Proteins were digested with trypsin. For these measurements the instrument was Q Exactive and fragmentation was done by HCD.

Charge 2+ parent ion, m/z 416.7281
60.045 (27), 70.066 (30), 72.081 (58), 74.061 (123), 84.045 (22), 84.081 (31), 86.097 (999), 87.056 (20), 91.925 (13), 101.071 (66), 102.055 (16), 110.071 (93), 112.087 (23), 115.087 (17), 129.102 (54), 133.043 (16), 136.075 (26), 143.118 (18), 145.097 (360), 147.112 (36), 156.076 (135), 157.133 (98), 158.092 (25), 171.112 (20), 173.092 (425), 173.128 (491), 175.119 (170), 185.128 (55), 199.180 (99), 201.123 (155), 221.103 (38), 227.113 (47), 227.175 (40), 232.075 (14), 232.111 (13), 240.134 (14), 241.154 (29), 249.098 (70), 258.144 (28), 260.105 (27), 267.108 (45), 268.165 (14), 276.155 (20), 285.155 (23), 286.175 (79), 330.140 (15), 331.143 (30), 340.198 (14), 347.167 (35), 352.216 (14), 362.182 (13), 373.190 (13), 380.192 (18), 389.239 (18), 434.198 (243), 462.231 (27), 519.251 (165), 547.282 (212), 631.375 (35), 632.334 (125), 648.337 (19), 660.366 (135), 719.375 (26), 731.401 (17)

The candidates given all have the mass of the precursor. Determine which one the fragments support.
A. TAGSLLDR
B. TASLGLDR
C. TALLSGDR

Choice C (TALLSGDR).

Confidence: 0.99
Assigned peaks: 175.119 = y(1); 347.167 = y(3); 434.198 = y(4); 547.282 = y(5); 660.366 = y(6); 731.401 = y(7); 173.092 = b(2); 286.175 = b(3); 158.092 = y(1)-NH3; 330.140 = y(3)-NH3; 268.165 = b(3)-H2O; 74.061 = a(1); 145.097 = a(2); 157.133 = int. AL-CO; 173.128 = int. LS-CO; 185.128 = int. AL; 199.180 = int. LL-CO; 201.123 = int. LS; 227.175 = int. LL; 240.134 = int. LSG-H2O; 258.144 = int. LSG; 60.045 = imm. S; 86.097 = imm. L/I; 112.087 = imm. R-NH3